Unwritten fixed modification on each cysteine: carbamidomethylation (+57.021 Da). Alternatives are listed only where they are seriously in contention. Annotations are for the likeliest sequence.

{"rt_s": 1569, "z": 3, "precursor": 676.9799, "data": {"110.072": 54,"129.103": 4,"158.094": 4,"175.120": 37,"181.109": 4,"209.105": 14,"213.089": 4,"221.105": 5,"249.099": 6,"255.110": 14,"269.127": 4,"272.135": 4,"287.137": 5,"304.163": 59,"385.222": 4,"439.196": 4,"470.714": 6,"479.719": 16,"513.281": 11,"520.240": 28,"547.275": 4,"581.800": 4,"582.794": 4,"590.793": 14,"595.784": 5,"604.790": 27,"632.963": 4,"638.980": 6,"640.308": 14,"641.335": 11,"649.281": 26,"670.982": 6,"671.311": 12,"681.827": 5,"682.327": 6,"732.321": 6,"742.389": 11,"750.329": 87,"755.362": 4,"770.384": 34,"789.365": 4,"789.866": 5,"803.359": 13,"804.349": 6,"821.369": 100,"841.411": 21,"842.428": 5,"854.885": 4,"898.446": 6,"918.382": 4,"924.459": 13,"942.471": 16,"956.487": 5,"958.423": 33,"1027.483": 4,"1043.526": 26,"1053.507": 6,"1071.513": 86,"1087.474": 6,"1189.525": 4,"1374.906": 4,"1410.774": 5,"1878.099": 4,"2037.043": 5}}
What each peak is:
175.120	y1 +R
304.163	y2 +E
520.240	y4 +SE
649.281	y5 +E
750.329	y6 +T
821.369	y7 +A
958.423	y8 +H
479.719	y8^2
1087.474	y9 +E
272.135	b2 +N(deam)R
385.222	b3 +L
513.281	b4 +Q
641.335	b5 +Q
770.384	b6 +E
942.471	b8 +AT
1071.513	b9 +E
604.790	b10^2 +H
640.308	b11^2 +A
755.362	b13^2 +TE
158.094	y1-17
287.137	y2-17
732.321	y6-18
803.359	y7-18
804.349	y7-17
470.714	y8-18^2
255.110	b2-17
924.459	b8-18
1053.507	b9-18
595.784	b10-18^2
681.827	b12-18^2
682.327	b12-17^2
789.866	b14-18^2
854.885	b15-17^2
742.389	a6
670.982	p-18^3
671.311	p-17^3
181.109	internal HA-28
209.105	internal HA
439.196	internal ATEH
110.072	imm H
Possible peptides:
  N(deam)RLQQEATEHATESEER: 99%
Chemical formula: C80H129N27O35; Monoisotopic mass: 2027.9144 Da; Mass error: +1.7 ppm; Bonds covered: 13 of 16; Source protein: EMILIN-1 (EMILIN1, Q9Y6C2); Taxon: Homo sapiens; Measured neutral mass: 2027.918 Da; Order not fixed by the main ion series: N1-R2, A7-T8, S14-E15

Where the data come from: Sample origin: Homo sapiens. Method used for fragmentation: HCD.